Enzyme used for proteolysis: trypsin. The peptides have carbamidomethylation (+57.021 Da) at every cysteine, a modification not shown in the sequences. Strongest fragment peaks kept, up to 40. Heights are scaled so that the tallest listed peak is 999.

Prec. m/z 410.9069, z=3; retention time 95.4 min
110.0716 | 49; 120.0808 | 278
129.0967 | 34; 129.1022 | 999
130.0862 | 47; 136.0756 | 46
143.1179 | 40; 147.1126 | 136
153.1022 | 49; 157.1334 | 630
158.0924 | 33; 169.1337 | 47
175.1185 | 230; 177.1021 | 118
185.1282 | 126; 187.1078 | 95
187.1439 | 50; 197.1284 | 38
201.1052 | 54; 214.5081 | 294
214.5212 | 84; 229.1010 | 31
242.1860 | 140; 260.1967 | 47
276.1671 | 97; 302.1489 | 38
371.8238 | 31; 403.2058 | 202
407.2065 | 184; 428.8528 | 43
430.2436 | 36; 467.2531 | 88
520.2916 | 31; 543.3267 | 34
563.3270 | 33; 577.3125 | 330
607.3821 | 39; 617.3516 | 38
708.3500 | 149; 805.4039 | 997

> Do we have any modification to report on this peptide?
Negative.

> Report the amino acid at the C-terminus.
R, that is, arginine.

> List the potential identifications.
{"AILKPMGLMTR": "firm"}

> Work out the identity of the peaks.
{"805.4039": "y7", "157.1334": "a2", "577.3125": "y5", "175.1185": "y1", "403.2058": "y7^2", "407.2065": "y3", "708.3500": "y6", "242.1860": "int. LK", "185.1282": "b2", "276.1671": "y2", "467.2531": "y8^2", "201.1052": "int. PM-CO", "158.0924": "y1-NH3", "520.2916": "y4", "229.1010": "int. PM"}

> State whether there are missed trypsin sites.
Count: 0.

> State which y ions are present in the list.
y1, y2, y3, y4, y5, y6, y7 and y8.

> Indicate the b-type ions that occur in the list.
b2.

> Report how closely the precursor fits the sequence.
m/z calculated: 410.9069. Resulting error: 0.0 ppm.